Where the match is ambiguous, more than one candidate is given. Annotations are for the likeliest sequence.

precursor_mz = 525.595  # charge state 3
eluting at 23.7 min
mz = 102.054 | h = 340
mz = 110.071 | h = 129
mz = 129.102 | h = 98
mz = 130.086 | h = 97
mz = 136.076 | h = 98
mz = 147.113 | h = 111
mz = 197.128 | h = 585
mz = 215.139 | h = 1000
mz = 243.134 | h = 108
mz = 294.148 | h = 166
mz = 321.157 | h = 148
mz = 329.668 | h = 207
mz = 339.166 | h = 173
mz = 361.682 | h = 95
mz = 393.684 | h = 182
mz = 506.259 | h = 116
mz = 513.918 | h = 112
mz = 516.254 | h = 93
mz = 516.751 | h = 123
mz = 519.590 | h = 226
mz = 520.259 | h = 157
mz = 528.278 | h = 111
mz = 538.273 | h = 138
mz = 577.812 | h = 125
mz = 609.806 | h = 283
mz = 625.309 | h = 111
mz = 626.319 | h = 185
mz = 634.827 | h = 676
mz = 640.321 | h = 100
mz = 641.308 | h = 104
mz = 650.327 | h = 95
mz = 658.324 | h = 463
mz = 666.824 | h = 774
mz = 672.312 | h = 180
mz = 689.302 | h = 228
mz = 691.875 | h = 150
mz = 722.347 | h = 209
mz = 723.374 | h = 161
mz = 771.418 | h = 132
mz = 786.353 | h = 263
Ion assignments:
102.054 a1
110.071 immonium H
129.102 y1-H2O
130.086 y1-NH3
136.076 immonium Y
147.113 y1
215.139 a2
243.134 b2
294.148 y2
329.668 b5-H2O++
339.166 b3-H2O
361.682 y7-CH4SO++
393.684 y7++
519.590 prec-H2O+++
528.278 y9++
538.273 y5-CH4SO
609.806 y10++
625.309 y6-CH4SO
634.827 y11-CH4SO++
641.308 b11++
658.324 b5-H2O
666.824 y11++
689.302 y6
723.374 y12++
771.418 b6-H2O
786.353 y7
Rank 1: ELNYRLPSGNHM[Oxidation]K 99%
PTMs: oxidation on M12
Monoisotopic mass: 1573.7671 Da
Explained intensity: 73%
Cleavages seen: 8 of 12
Source protein: Cell surface glycoprotein MUC18 (MCAM, P43121)
Measured neutral mass: 1573.763 Da
Residues the ladder does not order: R5-L6, S8-H11

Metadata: In terms of species, the sample is from Homo sapiens. Fragmentation by HCD.